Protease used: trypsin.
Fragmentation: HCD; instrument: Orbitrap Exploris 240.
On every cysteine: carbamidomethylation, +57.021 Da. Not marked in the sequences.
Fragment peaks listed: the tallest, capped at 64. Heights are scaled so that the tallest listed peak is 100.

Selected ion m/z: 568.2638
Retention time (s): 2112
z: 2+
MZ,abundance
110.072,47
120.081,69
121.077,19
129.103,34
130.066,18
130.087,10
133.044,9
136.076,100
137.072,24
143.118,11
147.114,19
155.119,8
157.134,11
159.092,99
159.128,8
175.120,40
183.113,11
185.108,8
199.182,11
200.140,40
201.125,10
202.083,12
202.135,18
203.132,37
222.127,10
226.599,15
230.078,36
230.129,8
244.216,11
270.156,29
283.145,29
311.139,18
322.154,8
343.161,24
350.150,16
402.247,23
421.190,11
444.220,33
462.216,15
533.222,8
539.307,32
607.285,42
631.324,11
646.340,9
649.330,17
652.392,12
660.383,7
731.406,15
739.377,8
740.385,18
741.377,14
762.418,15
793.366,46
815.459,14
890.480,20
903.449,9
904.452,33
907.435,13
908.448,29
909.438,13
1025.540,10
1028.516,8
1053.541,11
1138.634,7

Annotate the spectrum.
y1 at 175.120; y4 at 444.220; y5 at 607.285; y6 at 793.366; b2 at 230.078; b3 at 343.161; a2 at 202.083; immonium Y at 136.076; immonium W at 159.092

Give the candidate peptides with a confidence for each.
1. NDLWYGPDR (0.99)

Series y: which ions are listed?
y1, y4, y5 and y6.

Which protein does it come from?
Chlorophyll a-b binding protein 3, chloroplastic (LHCB3, Q9S7M0), residues 44 to 52.

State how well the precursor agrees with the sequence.
Theoretical m/z = 568.2620, thus error = +3.2 ppm.

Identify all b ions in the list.
b2 and b3.